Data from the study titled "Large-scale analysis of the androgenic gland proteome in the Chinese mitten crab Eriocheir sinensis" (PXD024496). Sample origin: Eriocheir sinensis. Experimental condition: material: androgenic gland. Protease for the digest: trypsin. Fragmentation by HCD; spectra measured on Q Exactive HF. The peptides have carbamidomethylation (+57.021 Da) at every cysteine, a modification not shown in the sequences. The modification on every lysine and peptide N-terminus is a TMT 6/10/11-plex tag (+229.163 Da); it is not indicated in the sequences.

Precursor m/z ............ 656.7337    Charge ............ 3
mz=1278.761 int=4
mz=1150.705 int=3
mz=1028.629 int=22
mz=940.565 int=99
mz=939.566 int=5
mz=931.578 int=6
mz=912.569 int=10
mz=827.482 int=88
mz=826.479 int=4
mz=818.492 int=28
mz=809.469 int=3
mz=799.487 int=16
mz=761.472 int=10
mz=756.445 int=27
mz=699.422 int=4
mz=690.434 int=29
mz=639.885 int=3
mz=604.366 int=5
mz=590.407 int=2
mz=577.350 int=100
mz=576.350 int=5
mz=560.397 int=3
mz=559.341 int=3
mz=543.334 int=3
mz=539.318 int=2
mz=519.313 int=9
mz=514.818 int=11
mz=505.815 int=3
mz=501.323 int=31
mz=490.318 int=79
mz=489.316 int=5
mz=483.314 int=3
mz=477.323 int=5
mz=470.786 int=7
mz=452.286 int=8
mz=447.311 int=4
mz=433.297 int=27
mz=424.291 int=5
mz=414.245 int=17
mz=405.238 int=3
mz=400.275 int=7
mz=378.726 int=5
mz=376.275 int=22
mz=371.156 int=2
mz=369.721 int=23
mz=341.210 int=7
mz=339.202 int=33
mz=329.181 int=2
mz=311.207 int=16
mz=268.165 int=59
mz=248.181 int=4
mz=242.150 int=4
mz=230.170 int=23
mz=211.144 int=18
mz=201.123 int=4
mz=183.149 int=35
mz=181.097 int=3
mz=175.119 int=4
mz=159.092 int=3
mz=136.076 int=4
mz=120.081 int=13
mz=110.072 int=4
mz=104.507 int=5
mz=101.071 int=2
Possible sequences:
1. GLTPTGALPLGALSGGK | 99%
Mods: only the fixed ones
Formula: C83[13C]8H156N20[15N]2O25
Intensity explained: 82%
Backbone bonds with an ion: 14 of 16
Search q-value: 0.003
Explained peaks: 376.275: y1, 433.297: y2, 490.318: y3, 577.350: y4, 690.434: y5, 761.472: y6, 818.492: y7, 931.578: y8, 1028.629: y9, 514.818: y9++, 400.275: b2, 501.323: b3, 699.422: b5, 756.445: b6, 827.482: b7, 940.565: b8, 1150.705: b10, 1278.761: b12, 559.341: y4-H2O, 505.815: y9-H2O++, 483.314: b3-H2O, 809.469: b7-H2O, 799.487: a7, 912.569: a8, 183.149: int. LP-CO, 201.123: int. LS, 211.144: int. LP, 242.150: int. GAL, 268.165: int. PLG, 329.181: int. GALS, 339.202: int. GALP, 452.286: int. PLGAL, 539.318: int. PLGALS, 230.170: whole tag